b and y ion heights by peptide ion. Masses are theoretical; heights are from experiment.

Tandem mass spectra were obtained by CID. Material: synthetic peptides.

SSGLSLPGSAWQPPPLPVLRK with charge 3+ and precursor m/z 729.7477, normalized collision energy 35
822.556=100 <y7>
922.033=53 <y17 2+>
878.517=18 <y16 2+>
508.834=14 <y9 2+>
1007.086=12 <y19 2+>
545.293=7 <b6>
665.903=5 <y11 2+>
919.609=3 <y8>
978.575=3 <y18 2+>
345.177=2 <b4>
432.209=2 <b5>
701.422=2 <y12 2+>
773.449=2 <y14 2+>
1016.661=2 <y9>
1171.574=2 <b12>
460.308=1 <y8 2+>
744.938=1 <y13 2+>

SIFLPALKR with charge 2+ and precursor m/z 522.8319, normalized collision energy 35
584.388=100 <y5>
422.774=67 <y7 2+>
348.192=41 <b3>
844.540=39 <y7>
697.472=19 <y6>
292.698=15 <y5 2+>
349.240=11 <y6 2+>
201.123=9 <b2>
303.214=9 <y2>
461.276=9 <b4>
416.298=3 <y3>
175.119=2 <y1>
479.316=2 <y8 2+>
487.335=2 <y4>

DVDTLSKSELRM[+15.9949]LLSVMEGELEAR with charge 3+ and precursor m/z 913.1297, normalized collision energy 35
1097.564=100 <y19 2+>
934.430=85 <y8>
1120.530=81 <y10>
803.389=77 <y7>
990.000=73 <y17 2+>
674.347=65 <y6>
881.963=58 <y15 2+>
1033.498=42 <y9>
809.429=35 <b14 2+>
1032.521=35 <b18 2+>
1054.048=35 <y18 2+>
1246.617=31 <b22 2+>
1262.143=31 <y22 2+>
1154.106=27 <y20 2+>
1233.614=23 <y11>
975.463=19 <b9>
1125.553=19 <b20 2+>
431.177=15 <b4>
488.283=15 <y4>
825.421=15 <y14 2+>
946.484=15 <y16 2+>
968.000=15 <b17 2+>
1088.547=15 <b10>
544.261=12 <b5>
631.293=12 <b6>
752.887=12 <b13 2+>
846.420=12 <b8>
852.945=12 <b15 2+>
902.480=12 <b16 2+>
1182.095=12 <b21 2+>
1204.630=12 <y21 2+>
617.325=8 <y5>
622.828=8 <b11 2+>
759.388=8 <b7>
1061.032=8 <b19 2+>
696.345=4 <b12 2+>
1244.648=4 <b11>

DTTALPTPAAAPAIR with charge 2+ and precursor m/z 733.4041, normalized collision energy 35
964.557=100 <y10>
502.251=40 <b5>
766.457=9 <y8>
389.167=8 <b4>
539.324=7 <y11 2+>
456.293=6 <y4>
700.351=6 <b7>
1077.641=6 <y11>
1010.515=4 <b11>
482.782=3 <y10 2+>
527.330=3 <y5>
625.367=3 <y13 2+>
598.367=2 <y6>
669.404=2 <y7>
675.891=2 <y14 2+>
939.478=2 <b10>
383.732=1 <y8 2+>
867.505=1 <y9>
868.441=1 <b9>

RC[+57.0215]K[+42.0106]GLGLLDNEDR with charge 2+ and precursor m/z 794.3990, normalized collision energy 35
1055.567=100 <b9>
533.231=64 <y4>
1413.679=36 <b12>
1298.652=19 <b11>
290.146=12 <y2>
940.540=11 <b8>
827.456=8 <b7>
1431.690=7 <y12>
657.350=6 <b5>
761.342=6 <y6>
414.231=5 <b7 2+>
648.258=5 <y5>
931.448=5 <y8>
714.372=4 <b6>
1101.553=4 <y10>
1169.609=4 <b10>
1271.659=4 <y11>
487.245=2 <b3>
544.266=2 <b4>
874.427=2 <y7>
1044.532=2 <y9>
317.139=1 <b2>
649.830=1 <b11 2+>
716.348=1 <y12 2+>

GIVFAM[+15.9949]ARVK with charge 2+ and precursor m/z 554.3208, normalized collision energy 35
469.268=100 <y8 2+>
525.810=73 <y9 2+>
838.460=73 <y7>
691.392=64 <y6>
419.734=55 <y7 2+>
961.529=50 <b9>
473.319=32 <y4>
620.355=32 <y5>
488.287=27 <b5>
270.181=23 <b3>
862.460=18 <b8>
937.529=18 <y8>
402.282=14 <y3>
481.268=14 <b9 2+>
171.113=9 <b2>
246.181=9 <y2>
346.200=9 <y6 2+>
417.250=9 <b4>
431.734=9 <b8 2+>
635.322=9 <b6>
706.359=5 <b7>

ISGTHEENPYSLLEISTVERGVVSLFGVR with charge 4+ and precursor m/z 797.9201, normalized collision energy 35
874.489=100 <y16 2+>
837.762=99 <b23 3+>
777.462=94 <y7>
1157.072=92 <b21 2+>
478.277=81 <y4>
1206.606=74 <b22 2+>
753.425=66 <y14 2+>
898.476=66 <y24 3+>
953.491=63 <b26 3+>
678.393=62 <y6>
754.337=51 <b7>
809.967=50 <y15 2+>
804.740=49 <b22 3+>
709.909=47 <y13 2+>
931.031=47 <y17 2+>
842.415=46 <b15 2+>
866.773=45 <b24 3+>
771.717=41 <b21 3+>
1031.089=35 <y19 2+>
591.361=31 <y5>
664.810=31 <b12 2+>
659.385=29 <y12 2+>
868.380=27 <b8>
721.352=26 <b13 2+>
885.931=26 <b16 2+>
1128.496=25 <b10>
785.873=23 <b14 2+>
331.209=21 <y3>
987.573=21 <y18 2+>
1050.510=20 <b19 2+>
972.498=18 <b27 3+>
609.851=16 <y11 2+>
876.530=14 <y8>
1005.521=14 <b28 3+>
977.845=13 <y26 3+>
1256.140=12 <b23 2+>
608.267=11 <b11 2+>
904.468=11 <b25 3+>
933.552=10 <y9>
936.455=10 <b17 2+>
774.434=9 <y21 3+>
985.989=9 <b18 2+>
389.235=8 <y7 2+>
996.852=8 <y27 3+>
545.330=7 <y10 2+>
855.462=7 <y23 3+>
564.751=5 <b10 2+>
742.083=5 <y20 3+>
1328.612=4 <b12>
274.187=3 <y2>
483.220=3 <b9 2+>
687.728=3 <y19 3+>
812.448=3 <y22 3+>
1025.863=3 <y28 3+>
1215.528=3 <b11>
1356.198=3 <b25 2+>
583.328=2 <y16 3+>
621.023=2 <y17 3+>
1112.620=2 <y20 2+>
296.184=1 <y5 2+>
625.294=1 <b6>
1089.653=1 <y10>

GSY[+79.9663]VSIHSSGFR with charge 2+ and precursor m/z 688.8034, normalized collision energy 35
890.448=100 <y8>
553.273=87 <y5>
824.334=40 <b7>
803.416=33 <y7>
388.090=32 <b3>
989.516=26 <y9>
466.241=24 <y4>
616.777=19 <y10 2+>
487.159=17 <b4>
379.209=12 <y3>
660.293=11 <y11 2+>
911.366=11 <b8>
574.191=9 <b5>
1202.488=9 <b11>
322.187=4 <y2>
445.728=4 <y8 2+>
495.262=4 <y9 2+>
998.398=3 <b9>
1055.419=3 <b10>
345.670=2 <y6 2+>
456.187=2 <b8 2+>
528.213=2 <b10 2+>
402.212=1 <y7 2+>
601.748=1 <b11 2+>
1232.546=1 <y10>

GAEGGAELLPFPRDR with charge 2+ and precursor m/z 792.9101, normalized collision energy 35
664.359=100 <y12 2+>
1410.701=42 <b14>
507.298=24 <y8 2+>
728.881=17 <y13 2+>
685.315=10 <b8>
572.231=6 <b7>
635.849=6 <y11 2+>
900.505=6 <y7>
543.300=5 <y4>
607.338=5 <y10 2+>
1013.589=5 <y8>
443.188=4 <b6>
764.399=4 <y14 2+>
290.146=3 <y2>
315.130=3 <b4>
450.756=3 <y7 2+>
571.819=3 <y9 2+>
690.368=3 <y5>
798.399=3 <b9>
1042.520=3 <b11>
1295.674=3 <b13>
258.108=2 <b3>
372.151=1 <b5>

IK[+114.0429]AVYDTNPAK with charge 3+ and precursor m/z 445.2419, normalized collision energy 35
526.335=100 <b4>
645.320=72 <y6>
323.164=65 <y6 2+>
404.695=63 <y7 2+>
530.293=58 <y5>
345.203=57 <b5 2+>
315.203=48 <y3>
402.716=46 <b6 2+>
427.266=32 <b3>
453.240=32 <b7 2+>
429.246=29 <y4>
689.398=28 <b5>
510.261=21 <b8 2+>
263.671=18 <b4 2+>
265.650=15 <y5 2+>
356.229=13 <b2>
804.425=10 <b6>
808.384=10 <y7>
454.230=8 <y8 2+>
610.817=7 <y10 2+>
147.113=6 <y1>
489.748=5 <y9 2+>
215.126=2 <y4 2+>
218.150=2 <y2>
558.788=2 <b9 2+>

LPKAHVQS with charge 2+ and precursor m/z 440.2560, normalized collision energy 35
387.735=100 <b7 2+>
383.714=68 <y7 2+>
646.404=27 <b6>
335.188=21 <y6 2+>
669.368=18 <y6>
547.335=13 <b5>
234.108=11 <y2>
766.421=11 <y7>
211.144=7 <b2>
333.177=6 <y3>
274.171=4 <b5 2+>
323.705=4 <b6 2+>
339.239=4 <b3>
541.273=4 <y5>
410.276=3 <b4>
470.236=3 <y4>

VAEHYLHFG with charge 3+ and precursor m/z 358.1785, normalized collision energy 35
487.230=100 <y8 2+>
451.711=23 <y7 2+>
425.714=10 <b7 2+>
387.190=6 <y6 2+>
223.108=5 <y2>
318.661=4 <y5 2+>
171.113=3 <b2>
636.314=3 <y5>
219.111=2 <b4 2+>
473.251=2 <y4>
437.214=1 <b4>